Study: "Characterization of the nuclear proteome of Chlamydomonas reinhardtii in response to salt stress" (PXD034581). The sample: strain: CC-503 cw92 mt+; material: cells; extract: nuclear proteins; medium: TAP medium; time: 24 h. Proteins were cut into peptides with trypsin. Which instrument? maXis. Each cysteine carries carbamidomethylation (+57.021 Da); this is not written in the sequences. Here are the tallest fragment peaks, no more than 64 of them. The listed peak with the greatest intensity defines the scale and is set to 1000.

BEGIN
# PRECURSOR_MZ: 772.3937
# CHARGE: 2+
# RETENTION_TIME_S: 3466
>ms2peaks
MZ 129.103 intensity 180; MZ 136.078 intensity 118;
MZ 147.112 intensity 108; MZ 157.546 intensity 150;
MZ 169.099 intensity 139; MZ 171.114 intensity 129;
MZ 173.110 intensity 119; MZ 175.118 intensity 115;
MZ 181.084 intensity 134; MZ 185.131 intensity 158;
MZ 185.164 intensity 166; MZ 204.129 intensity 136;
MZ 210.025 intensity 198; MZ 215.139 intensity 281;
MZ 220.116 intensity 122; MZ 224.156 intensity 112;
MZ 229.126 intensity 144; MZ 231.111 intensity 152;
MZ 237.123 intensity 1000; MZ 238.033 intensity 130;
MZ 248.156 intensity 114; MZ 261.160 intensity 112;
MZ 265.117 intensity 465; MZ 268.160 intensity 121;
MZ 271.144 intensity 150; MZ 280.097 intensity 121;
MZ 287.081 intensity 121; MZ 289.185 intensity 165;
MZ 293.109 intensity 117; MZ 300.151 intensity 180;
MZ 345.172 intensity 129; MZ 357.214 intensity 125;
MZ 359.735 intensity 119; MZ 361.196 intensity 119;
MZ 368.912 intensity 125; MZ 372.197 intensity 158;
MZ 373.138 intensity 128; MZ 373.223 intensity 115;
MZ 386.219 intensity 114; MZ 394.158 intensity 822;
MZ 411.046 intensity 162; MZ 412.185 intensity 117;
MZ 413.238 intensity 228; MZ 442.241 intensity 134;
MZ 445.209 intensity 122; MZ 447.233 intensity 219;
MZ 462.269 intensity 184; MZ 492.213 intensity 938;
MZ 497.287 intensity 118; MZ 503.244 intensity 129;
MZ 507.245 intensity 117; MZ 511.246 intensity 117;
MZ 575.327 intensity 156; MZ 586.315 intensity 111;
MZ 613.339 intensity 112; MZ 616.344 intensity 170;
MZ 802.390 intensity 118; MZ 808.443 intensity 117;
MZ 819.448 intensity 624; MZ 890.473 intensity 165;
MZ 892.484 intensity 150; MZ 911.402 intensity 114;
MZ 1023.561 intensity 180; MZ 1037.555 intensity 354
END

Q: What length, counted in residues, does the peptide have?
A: Residue count: 14.

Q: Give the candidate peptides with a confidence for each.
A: TYEIFAPFKGTGGR
How sure: confident

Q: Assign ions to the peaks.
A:
mz,ion
175.118,y1 +R
447.233,y5
575.327,y6 +K
819.448,y8 +PF
890.473,y9 +A
1037.555,y10 +F
265.117,b2 +TY
394.158,b3 +E
507.245,b4 +I
372.197,y4-18
237.123,a2
373.223,int(PFK)
136.078,immonium Y

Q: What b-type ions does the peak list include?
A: b2, b3 and b4.